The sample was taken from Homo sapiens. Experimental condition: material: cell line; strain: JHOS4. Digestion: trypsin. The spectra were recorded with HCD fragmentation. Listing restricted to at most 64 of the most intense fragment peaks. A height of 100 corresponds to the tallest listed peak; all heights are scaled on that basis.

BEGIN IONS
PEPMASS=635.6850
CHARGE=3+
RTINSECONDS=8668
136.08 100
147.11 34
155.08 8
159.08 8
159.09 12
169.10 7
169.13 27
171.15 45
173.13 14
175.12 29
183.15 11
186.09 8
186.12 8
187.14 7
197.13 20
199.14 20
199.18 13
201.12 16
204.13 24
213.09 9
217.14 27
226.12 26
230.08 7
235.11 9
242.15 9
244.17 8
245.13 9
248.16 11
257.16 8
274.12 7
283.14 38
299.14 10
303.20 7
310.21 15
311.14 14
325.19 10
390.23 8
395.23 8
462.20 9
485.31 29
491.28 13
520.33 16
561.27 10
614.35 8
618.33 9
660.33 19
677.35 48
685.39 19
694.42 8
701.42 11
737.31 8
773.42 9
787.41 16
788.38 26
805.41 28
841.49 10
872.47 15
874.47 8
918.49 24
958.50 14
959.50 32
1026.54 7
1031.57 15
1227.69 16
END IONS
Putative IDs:
* VVSAGTYPVLIQGETSVGK [0.99]
Elemental formula: C85H141N21O28
Precursor mass error: +4.0 ppm
Bonds covered: 11 of 18
Organism: Homo sapiens
Precursor neutral mass: 1904.033 Da
Order taken from the database: S3-Y7, P8-V9, G13-E14
Fragment assignments: 136.08 = immonium Y, 147.11 = y1+, 159.08 = int. SA, 169.13 = int. PV-CO, 171.15 = a2+, 186.09 = int. QG, 186.12 = y2-H2O+, 197.13 = int. PV, 199.14 = b2+, 204.13 = y2+, 242.15 = int. IQ, 303.20 = y3+, 310.21 = int. PVL, 390.23 = y4+, 491.28 = y5+, 614.35 = y12++, 660.33 = b7-H2O+, 677.35 = y7+, 788.38 = y8-NH3+, 805.41 = y8+, 874.47 = b9+, 918.49 = y9+, 1031.57 = y10+, 1227.69 = y12+